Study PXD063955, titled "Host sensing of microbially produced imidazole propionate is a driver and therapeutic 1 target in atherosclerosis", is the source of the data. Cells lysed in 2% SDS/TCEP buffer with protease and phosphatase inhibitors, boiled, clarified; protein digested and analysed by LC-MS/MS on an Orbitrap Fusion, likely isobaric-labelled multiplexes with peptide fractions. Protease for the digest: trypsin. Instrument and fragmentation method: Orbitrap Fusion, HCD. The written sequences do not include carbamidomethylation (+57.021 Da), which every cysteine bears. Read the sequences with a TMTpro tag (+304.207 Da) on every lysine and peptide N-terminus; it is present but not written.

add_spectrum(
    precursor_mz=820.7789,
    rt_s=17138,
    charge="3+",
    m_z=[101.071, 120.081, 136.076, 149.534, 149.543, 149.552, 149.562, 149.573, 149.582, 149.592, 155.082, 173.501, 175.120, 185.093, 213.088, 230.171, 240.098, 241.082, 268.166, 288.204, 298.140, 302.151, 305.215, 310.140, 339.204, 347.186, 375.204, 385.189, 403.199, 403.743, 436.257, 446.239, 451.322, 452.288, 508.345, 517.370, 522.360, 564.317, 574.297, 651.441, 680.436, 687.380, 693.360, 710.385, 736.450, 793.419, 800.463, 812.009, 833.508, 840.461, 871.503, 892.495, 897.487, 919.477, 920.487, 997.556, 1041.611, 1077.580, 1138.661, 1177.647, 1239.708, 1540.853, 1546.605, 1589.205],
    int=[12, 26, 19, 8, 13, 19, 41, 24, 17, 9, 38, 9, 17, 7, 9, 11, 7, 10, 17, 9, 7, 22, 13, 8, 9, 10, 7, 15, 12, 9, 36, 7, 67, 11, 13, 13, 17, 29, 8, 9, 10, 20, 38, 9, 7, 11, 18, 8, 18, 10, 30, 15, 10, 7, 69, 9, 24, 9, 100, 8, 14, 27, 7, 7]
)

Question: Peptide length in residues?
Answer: It contains 20 residues.

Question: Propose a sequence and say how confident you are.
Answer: MQEQVPGFTPGLAILQVGDR (99%)

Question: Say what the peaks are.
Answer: 101.071 [imm. Q], 120.081 [imm. F], 155.082 [internal-PG], 175.120 [y1], 268.166 [internal-PGL], 302.151 [internal-PGF], 305.215 [whole tag], 339.204 [internal-PGLA], 403.199 [internal-PGFT], 436.257 [b1], 446.239 [y4], 452.288 [internal-PGLAI], 564.317 [b2], 574.297 [y5], 687.380 [y6], 693.360 [b3], 800.463 [y7], 871.503 [y8], 892.495 [a5], 920.487 [b5], 1041.611 [y10], 1138.661 [y11], 1239.708 [y12], 1540.853 [y15]

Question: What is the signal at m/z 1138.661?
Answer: Identity of m/z 1138.661: y11 - the last 11 residues (PGLAILQVGDR), charge 1+.

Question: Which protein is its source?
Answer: C-1-tetrahydrofolate synthase, cytoplasmic (Mthfd1, Q922D8), residues 27 to 46.

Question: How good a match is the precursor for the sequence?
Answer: Against the calculated m/z of 820.7795, the error is -0.8 ppm.